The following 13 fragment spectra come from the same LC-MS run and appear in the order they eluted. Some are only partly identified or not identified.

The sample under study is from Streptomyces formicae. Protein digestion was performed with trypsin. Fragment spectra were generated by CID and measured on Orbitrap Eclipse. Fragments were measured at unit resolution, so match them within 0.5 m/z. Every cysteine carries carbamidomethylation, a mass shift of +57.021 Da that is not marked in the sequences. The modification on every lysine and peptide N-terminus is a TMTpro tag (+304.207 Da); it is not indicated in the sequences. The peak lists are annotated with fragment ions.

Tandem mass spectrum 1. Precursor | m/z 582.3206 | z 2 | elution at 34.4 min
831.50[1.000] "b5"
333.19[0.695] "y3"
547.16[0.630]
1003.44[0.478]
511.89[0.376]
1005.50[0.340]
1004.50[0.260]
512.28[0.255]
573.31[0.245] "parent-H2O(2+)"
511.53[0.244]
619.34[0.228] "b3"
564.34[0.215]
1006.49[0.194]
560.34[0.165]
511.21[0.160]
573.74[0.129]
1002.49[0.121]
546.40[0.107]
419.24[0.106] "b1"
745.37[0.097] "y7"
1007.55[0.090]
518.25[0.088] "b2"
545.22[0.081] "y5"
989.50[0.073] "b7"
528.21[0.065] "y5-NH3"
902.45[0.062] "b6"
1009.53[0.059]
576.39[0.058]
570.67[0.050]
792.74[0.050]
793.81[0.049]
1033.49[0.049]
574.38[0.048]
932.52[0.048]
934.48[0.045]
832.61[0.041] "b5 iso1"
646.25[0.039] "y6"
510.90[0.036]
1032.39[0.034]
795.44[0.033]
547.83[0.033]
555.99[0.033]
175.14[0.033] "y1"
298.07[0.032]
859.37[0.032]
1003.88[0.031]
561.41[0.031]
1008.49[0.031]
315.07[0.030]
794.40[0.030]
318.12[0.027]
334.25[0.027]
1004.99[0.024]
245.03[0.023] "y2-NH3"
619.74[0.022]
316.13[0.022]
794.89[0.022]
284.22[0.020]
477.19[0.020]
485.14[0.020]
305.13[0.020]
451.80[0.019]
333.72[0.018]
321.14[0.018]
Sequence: NVTPDASR (very high)
Elemental formula: C42[13C]7H83N13[15N]2O17

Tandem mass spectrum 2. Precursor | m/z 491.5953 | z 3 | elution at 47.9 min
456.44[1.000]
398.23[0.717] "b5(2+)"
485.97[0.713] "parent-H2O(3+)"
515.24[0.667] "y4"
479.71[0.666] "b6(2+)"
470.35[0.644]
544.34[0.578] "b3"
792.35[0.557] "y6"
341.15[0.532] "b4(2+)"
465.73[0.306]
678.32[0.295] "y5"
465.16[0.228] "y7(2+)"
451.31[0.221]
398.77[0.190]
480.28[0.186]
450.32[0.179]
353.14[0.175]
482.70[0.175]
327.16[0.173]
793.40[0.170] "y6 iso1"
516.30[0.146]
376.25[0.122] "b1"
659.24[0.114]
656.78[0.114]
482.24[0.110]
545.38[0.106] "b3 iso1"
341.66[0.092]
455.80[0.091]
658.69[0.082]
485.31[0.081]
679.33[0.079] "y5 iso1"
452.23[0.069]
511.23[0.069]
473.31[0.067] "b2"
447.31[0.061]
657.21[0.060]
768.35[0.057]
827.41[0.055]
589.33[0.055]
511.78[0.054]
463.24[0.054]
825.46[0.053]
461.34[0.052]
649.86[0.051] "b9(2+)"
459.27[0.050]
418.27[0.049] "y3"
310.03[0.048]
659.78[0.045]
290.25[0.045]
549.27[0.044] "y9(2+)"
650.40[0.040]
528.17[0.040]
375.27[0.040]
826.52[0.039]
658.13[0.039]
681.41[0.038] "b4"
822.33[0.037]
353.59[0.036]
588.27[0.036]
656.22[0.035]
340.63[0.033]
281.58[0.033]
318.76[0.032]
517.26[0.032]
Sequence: APAHNYPGWR (very high)
Elemental formula: C62[13C]7H98N18[15N]2O16

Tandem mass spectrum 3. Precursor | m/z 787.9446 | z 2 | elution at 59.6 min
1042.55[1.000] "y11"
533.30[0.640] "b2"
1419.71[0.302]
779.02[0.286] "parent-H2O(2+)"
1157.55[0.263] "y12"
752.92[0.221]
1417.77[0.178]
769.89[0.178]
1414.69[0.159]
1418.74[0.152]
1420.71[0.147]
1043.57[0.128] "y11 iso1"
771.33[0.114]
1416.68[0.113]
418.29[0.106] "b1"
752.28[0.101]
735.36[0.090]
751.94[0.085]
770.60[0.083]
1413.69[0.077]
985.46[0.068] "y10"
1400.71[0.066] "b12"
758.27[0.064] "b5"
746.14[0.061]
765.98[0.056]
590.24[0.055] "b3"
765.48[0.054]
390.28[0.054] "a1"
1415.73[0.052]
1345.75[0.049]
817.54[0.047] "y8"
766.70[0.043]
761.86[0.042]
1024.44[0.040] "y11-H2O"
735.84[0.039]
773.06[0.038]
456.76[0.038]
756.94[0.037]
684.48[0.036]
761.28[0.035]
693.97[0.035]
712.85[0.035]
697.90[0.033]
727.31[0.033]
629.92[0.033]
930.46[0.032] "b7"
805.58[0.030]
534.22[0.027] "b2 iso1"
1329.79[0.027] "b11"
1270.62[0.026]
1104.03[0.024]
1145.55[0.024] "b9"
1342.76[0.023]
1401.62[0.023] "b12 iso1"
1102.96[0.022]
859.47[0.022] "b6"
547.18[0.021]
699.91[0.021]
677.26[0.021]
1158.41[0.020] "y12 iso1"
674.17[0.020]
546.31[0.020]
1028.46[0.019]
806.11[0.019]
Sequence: LDGPATASQLAAR (very high)
Elemental formula: C61[13C]7H116N18[15N]2O22

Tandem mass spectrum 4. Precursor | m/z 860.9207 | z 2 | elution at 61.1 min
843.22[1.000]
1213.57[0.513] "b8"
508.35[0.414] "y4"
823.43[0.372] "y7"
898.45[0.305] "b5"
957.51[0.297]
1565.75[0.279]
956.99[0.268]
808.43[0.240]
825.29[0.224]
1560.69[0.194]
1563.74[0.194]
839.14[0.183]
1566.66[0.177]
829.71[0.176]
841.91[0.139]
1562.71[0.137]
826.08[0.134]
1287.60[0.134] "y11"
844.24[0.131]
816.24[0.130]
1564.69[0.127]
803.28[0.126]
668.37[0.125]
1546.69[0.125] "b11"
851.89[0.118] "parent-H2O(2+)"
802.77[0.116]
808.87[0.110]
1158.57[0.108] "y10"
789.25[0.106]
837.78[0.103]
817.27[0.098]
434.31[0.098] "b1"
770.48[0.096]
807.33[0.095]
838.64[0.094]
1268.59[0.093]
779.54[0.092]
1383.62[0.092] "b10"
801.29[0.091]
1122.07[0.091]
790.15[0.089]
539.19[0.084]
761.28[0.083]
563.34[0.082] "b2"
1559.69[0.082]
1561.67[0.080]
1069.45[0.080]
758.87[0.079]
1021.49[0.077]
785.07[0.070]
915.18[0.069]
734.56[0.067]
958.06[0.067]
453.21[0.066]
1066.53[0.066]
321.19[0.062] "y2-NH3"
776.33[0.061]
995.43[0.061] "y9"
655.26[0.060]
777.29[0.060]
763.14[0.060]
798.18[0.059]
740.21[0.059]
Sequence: EEYGDVTDAVYR (very high)
Elemental formula: C69[13C]7H114N16[15N]2O27

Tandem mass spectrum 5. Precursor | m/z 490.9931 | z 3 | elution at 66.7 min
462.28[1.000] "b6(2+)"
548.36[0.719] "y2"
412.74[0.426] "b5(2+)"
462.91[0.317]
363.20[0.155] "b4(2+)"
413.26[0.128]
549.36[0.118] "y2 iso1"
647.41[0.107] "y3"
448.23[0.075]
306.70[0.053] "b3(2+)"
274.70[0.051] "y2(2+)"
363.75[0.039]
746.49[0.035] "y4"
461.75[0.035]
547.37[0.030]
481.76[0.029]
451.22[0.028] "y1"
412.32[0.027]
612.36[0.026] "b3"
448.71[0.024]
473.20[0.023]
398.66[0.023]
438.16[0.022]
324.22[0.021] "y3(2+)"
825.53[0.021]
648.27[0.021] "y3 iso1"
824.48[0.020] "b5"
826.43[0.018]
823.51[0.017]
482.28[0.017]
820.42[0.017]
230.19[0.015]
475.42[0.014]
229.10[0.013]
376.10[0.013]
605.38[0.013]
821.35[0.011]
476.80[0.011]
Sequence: GIHLVVPK (very high)
Elemental formula: C57[13C]14H121N13[15N]4O15

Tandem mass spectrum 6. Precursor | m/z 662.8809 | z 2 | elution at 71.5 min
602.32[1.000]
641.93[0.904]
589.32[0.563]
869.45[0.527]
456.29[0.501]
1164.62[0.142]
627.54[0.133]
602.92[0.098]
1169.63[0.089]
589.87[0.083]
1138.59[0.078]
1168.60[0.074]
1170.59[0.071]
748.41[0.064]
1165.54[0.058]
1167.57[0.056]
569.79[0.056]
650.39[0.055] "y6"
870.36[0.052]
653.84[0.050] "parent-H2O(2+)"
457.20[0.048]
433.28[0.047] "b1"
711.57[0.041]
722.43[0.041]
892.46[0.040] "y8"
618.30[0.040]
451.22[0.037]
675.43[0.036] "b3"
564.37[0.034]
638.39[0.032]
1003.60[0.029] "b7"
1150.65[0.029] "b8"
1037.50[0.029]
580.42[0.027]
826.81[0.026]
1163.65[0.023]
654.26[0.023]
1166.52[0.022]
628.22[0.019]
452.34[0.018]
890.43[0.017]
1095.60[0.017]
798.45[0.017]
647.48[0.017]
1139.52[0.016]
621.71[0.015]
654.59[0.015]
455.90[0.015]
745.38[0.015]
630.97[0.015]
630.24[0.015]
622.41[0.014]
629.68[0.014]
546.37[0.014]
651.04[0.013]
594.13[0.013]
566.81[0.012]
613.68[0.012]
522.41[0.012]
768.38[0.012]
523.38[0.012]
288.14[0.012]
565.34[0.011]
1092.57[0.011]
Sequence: QLEASGLFR (high)
Elemental formula: C53[13C]7H98N14[15N]2O17

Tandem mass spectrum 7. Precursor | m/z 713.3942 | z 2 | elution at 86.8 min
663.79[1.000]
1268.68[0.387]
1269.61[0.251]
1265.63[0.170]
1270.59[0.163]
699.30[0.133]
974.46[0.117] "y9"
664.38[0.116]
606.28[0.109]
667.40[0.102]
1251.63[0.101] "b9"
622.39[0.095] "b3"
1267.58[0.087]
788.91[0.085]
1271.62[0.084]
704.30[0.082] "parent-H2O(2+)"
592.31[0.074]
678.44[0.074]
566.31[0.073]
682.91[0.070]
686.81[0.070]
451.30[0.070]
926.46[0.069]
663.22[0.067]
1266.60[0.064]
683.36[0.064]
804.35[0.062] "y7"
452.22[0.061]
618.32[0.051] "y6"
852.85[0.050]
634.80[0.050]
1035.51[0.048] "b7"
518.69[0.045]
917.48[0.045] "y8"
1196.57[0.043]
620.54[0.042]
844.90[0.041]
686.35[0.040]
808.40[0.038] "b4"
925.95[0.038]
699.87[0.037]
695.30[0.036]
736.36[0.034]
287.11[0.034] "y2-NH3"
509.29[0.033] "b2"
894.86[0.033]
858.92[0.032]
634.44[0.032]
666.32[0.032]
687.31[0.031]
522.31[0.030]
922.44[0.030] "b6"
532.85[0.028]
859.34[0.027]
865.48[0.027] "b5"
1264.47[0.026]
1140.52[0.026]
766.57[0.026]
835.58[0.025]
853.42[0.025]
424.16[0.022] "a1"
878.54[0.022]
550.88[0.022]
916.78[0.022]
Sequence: FGIWGGLSER (high)
Elemental formula: C60[13C]7H101N15[15N]2O17

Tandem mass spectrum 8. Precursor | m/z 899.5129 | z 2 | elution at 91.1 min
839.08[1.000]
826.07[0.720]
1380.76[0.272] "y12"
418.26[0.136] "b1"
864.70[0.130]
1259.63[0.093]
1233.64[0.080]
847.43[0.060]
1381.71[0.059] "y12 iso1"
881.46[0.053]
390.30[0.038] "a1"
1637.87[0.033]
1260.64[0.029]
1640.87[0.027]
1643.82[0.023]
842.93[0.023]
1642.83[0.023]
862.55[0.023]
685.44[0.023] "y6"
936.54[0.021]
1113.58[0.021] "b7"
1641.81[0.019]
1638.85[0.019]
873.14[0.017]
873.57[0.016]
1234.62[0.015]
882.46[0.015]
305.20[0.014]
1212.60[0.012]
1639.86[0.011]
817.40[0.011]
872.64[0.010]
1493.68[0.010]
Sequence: LYGNVFDGVLIQR (low)

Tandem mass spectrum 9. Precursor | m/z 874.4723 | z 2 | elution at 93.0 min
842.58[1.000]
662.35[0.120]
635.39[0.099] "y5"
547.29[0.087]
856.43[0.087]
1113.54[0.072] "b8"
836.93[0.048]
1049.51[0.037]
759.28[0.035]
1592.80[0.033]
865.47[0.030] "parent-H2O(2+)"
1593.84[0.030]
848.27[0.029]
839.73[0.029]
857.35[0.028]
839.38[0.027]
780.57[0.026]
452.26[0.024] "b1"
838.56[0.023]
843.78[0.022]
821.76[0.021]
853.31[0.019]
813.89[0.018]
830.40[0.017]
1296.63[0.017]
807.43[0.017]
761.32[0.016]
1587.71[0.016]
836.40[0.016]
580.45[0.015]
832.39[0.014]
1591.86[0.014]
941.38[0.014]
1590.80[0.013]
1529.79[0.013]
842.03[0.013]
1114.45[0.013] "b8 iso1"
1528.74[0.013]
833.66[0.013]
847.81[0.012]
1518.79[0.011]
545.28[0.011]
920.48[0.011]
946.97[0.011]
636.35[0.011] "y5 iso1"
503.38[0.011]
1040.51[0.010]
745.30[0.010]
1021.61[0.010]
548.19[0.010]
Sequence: FGAM(+15.99)TLGDFLVTR (high)
Elemental formula: C73[13C]7H127N17[15N]2O22S

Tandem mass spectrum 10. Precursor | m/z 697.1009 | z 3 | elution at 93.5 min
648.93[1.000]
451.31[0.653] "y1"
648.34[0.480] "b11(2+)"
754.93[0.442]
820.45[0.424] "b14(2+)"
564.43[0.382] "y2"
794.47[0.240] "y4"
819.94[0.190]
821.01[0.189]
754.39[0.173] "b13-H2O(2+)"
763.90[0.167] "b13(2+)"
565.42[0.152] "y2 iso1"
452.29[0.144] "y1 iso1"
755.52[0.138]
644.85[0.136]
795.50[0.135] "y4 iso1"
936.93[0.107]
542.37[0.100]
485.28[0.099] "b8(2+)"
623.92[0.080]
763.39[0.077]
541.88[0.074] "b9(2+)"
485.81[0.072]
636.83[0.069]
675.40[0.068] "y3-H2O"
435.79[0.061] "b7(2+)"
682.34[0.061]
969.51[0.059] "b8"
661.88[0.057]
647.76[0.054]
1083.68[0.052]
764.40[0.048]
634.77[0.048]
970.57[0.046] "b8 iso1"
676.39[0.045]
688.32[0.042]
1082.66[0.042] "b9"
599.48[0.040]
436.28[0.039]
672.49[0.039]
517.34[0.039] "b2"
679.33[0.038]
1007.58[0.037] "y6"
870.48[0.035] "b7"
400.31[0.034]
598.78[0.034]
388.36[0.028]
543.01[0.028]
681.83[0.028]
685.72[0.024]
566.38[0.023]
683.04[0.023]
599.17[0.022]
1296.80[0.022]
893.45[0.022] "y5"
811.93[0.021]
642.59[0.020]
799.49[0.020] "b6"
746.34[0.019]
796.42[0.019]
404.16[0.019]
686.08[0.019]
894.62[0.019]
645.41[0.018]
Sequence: VLGPGAAVLNVTELK (very high)
Elemental formula: C83[13C]14H167N19[15N]4O26

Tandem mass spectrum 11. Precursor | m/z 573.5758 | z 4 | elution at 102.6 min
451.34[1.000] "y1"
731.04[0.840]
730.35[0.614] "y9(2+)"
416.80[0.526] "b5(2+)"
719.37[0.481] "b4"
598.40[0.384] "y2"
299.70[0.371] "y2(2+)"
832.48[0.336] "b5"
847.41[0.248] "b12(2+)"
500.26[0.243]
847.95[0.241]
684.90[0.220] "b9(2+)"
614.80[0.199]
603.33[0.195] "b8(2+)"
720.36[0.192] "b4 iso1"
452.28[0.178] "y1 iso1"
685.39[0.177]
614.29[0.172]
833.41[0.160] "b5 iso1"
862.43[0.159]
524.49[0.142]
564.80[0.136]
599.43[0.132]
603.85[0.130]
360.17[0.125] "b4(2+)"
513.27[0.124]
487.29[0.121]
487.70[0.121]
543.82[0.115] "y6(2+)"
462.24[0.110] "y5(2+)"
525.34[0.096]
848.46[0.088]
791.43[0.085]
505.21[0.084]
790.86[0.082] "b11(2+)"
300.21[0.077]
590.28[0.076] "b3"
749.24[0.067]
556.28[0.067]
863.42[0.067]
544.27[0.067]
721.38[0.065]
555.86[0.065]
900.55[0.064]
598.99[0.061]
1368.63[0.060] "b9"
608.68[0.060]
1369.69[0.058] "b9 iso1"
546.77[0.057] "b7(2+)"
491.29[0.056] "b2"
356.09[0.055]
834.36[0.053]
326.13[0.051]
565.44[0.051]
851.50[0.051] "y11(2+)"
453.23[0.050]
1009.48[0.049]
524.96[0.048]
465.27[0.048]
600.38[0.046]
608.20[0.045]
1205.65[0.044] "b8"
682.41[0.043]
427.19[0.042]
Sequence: DAVELPYLYPDLFK (very high)
Elemental formula: C98[13C]14H169N17[15N]4O29

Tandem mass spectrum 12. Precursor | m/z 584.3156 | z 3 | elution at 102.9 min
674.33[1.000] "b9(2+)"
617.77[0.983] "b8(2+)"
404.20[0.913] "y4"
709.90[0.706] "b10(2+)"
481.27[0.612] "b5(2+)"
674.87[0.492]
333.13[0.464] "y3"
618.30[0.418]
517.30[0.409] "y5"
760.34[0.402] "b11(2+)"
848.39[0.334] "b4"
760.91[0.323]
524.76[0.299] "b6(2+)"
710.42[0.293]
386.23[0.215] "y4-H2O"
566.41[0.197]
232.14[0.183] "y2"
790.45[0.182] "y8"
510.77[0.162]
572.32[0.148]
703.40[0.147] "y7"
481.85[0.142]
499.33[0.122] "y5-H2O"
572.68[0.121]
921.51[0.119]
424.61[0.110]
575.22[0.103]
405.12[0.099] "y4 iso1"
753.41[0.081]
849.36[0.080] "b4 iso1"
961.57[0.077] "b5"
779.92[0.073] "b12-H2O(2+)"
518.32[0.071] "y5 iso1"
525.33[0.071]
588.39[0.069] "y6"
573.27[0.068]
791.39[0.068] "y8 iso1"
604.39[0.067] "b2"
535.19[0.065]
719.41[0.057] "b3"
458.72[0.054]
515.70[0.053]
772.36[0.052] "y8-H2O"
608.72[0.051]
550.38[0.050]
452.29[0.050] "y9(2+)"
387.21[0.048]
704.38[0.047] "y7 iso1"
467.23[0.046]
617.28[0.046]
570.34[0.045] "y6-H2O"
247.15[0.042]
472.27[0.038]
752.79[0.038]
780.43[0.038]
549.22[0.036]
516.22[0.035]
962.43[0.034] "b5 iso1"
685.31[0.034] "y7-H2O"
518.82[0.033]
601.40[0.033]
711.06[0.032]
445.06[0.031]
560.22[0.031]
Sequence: WLDELSDALATGR (very high)
Elemental formula: C71[13C]7H124N18[15N]2O25

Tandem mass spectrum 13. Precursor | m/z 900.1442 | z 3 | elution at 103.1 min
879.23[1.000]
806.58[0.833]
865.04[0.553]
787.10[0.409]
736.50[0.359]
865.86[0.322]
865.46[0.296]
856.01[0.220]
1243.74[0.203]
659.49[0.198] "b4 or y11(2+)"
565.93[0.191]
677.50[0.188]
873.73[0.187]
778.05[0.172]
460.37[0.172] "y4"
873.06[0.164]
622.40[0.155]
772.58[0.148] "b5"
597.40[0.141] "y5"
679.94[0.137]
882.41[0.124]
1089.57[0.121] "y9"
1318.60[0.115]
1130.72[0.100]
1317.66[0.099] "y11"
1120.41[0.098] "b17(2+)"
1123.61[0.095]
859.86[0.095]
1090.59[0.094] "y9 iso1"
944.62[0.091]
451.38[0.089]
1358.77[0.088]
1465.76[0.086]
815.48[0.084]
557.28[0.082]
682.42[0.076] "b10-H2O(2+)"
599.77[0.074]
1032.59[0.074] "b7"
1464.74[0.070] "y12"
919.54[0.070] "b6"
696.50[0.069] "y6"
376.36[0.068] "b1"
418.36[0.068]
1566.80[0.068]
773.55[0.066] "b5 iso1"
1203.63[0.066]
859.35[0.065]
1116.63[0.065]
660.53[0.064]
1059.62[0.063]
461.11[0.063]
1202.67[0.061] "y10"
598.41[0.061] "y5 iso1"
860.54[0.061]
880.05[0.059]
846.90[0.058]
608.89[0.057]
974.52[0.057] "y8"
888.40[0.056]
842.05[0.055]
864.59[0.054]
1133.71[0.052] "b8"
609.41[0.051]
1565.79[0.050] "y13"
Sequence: APSVIM(+15.99)LTTFDLDDYVHTALR (high)
Elemental formula: C115[13C]7H193N27[15N]2O37S